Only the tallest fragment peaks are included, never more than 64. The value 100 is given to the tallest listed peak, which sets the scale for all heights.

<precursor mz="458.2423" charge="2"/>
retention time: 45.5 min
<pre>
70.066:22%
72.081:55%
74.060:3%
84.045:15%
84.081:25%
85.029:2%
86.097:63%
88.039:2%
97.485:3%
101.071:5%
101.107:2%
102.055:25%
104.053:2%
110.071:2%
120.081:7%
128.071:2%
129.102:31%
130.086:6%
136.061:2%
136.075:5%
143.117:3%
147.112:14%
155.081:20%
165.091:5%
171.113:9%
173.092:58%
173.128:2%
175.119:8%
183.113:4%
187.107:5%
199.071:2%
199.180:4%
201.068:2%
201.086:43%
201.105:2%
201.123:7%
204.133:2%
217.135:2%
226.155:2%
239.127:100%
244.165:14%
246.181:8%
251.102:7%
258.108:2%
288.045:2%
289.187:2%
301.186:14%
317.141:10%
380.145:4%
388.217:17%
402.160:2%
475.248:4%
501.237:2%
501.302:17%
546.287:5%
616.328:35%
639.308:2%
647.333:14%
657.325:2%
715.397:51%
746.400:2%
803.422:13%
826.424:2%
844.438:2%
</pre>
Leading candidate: AEVDISGPK (prob. 0.99)
Molecular formula: C39H66N10O15
Intensity explained: 68%
Bonds covered: 8 of 8
Observed mass: 914.470 Da
Order not fixed by the main ion series: none
Peak annotations: 70.066 imm P, 72.081 imm V, 84.045 imm E-H2O, 84.081 imm K-NH3, 86.097 imm L/I, 88.039 imm D, 101.107 imm K, 102.055 imm E, 129.102 y1-H2O, 130.086 y1-NH3, 147.112 y1, 155.081 int(GP), 173.092 a2, 173.128 int(IS-CO), 183.113 int(IS-H2O), 201.086 b2, 201.123 int(IS), 226.155 y2-H2O, 244.165 y2, 301.186 y3, 388.217 y4, 501.302 y5, 616.328 y6, 715.397 y7, 826.424 y8-H2O, 844.438 y8

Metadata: The study's record names Macaca mulatta and Rattus norvegicus. The protease used was trypsin. The mass spectrometer was Q Exactive.